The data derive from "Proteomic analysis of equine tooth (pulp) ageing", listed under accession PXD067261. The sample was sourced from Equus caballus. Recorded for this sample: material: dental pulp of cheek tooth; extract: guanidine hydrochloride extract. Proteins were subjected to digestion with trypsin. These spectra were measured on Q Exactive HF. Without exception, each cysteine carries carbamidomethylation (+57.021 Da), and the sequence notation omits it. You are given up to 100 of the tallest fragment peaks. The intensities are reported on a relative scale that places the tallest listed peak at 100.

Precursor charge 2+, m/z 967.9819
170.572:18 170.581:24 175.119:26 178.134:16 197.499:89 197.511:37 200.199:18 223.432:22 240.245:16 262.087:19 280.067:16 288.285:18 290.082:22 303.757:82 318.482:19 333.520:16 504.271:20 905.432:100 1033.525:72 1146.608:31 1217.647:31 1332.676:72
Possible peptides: {"LTCEVDALKGTNESLER": "90%"}
Modifications: only the fixed ones
Elemental formula: C79H135N23O31S
Calculated monoisotopic mass: 1933.9415 Da
Share of listed intensity explained: 50%
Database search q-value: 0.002
Neutral mass: 1933.949 Da
Termini: one end was not made by the enzyme
Fragment annotation: y1 at 175.119; internal TC at 262.087; internal CE at 290.082; y4 at 504.271; y8 at 905.432; y9 at 1033.525; y10 at 1146.608; y11 at 1217.647; y12 at 1332.676